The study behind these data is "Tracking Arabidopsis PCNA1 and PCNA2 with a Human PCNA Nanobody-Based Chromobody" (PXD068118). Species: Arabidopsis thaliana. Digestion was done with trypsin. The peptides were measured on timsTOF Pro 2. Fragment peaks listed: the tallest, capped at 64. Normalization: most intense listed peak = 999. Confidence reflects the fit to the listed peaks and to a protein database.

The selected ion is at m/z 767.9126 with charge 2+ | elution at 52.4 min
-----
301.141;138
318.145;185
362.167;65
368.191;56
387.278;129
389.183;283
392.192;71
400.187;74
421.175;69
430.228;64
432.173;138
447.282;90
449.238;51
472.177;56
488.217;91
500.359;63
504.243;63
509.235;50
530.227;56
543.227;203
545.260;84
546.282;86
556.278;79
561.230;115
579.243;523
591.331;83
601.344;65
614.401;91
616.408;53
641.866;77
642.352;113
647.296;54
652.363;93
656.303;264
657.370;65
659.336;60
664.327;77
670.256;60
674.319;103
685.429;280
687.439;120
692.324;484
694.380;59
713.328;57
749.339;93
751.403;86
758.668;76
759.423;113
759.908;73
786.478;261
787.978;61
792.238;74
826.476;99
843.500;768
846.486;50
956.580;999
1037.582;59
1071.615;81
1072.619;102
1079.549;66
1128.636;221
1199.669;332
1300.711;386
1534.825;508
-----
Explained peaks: y3 +VLR at 387.28 | y4 +I at 500.36 | y5 +N at 614.40 | y6 +A at 685.43 | y7 +T at 786.48 | y8 +G at 843.50 | y9 +I at 956.58 | y10 +D at 1071.62 | y11 +G at 1128.64 | y12 +A at 1199.67 | y13 +T at 1300.71 | y14++ +S at 694.38 | b6 at 579.24 | b7 +I at 692.32 | b8 +G at 749.34 | y8-NH3 at 826.48 | y12-H2O++ at 591.33 | y13-H2O++ at 641.87 | y13-NH3++ at 642.35 | b3-H2O at 318.15 | b4-H2O at 389.18 | b6-H2O at 561.23 | b7-H2O at 674.32 | a7 at 664.33 | p at 1534.83 | y10 iso1 at 1072.62
Interpretation: FSTAGDIGTANIVLR [firm, 99%]
PTMs: none
Formula: C67H111N19O22
Matched intensity: 68%
Measured neutral mass: 1533.811 Da
Order not fixed by the main ion series: V13-R15